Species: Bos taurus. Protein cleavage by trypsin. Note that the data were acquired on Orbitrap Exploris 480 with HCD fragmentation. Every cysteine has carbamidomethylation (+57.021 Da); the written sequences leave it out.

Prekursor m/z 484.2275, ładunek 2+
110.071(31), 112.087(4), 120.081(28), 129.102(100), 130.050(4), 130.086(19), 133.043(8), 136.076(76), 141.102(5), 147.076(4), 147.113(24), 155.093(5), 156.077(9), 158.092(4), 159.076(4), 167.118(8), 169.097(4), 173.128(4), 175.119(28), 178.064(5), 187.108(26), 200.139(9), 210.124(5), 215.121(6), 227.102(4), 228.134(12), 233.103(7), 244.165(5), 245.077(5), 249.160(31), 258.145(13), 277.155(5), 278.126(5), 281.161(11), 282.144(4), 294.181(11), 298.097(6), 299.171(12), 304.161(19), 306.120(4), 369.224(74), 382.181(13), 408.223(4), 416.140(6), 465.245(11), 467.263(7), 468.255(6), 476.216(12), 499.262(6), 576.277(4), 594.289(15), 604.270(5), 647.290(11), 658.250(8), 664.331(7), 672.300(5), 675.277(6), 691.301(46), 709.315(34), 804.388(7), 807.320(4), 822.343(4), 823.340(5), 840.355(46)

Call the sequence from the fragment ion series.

Given a precursor m/z of 484.2275 and a charge of 2+, the neutral mass equals 966.440 Da.

We read the y series from the C-terminus, starting from water plus a proton (19.018):
y1 175.119: +156.101 = R
y2 304.161: +129.042 = E
y? 604.270: +300.109 = a mass that would fit H + Y, or N + W
y? 691.301: +87.031 = S
y? 804.388: +113.087 = L/I
Subtracting the last y ion from MH+: 163.06 = Y

Result: YLS[300.109]ER, incomplete where a mass is shown. L is written for L/I.

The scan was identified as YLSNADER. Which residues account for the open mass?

NAD weighs 300.107, for the gap of 300.109.
Peptide mass: 966.441 Da (calculated).

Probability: 98%
Fragment annotation: 136.08 Imm-Y | 691.30 y6 | 249.16 a2 | 175.12 y1 | 304.16 y2 | 804.39 y7 | 277.16 b2 | 604.27 y5 | 112.09 Imm-R-NH3 | 158.09 y1-NH3